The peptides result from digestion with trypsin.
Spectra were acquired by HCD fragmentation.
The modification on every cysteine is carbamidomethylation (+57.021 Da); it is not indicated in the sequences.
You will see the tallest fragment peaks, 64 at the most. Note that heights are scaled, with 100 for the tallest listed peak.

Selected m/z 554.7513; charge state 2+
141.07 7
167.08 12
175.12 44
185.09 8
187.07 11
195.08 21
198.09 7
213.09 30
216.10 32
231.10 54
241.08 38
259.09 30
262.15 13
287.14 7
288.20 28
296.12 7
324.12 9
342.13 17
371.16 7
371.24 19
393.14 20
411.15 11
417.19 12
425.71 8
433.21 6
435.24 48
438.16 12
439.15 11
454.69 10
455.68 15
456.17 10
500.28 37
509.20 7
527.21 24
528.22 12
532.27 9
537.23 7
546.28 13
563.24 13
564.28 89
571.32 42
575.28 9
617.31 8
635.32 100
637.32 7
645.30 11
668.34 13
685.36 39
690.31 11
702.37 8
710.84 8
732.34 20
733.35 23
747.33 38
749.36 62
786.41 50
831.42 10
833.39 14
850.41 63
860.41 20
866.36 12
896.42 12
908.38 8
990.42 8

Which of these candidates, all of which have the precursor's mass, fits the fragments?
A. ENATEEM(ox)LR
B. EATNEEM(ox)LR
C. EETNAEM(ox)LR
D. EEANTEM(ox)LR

C, sequence EETNAEM(ox)LR.

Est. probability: 99%
Fragment assignments:
- 635.32: y5
- 564.28: y4
- 850.41: y7
- 749.36: y6
- 231.10: a2
- 786.41: y7-CH4SO
- 435.24: y3
- 175.12: y1
- 571.32: y5-CH4SO
- 685.36: y6-CH4SO
- 241.08: b2-H2O
- 500.28: y4-CH4SO
- 216.10: int(TN)
- 259.09: b2
- 288.20: y2
- 527.21: b5-H2O
- 732.34: y6-NH3
- 371.24: y3-CH4SO
- 342.13: b3-H2O
- 833.39: y7-NH3
- 546.28: y4-H2O
- 417.19: y7-NH3 2+
- 456.17: b4-H2O
- 617.31: y5-H2O
- 425.71: y7 2+
- 287.14: int(TNA)
- 198.09: int(TN-H2O)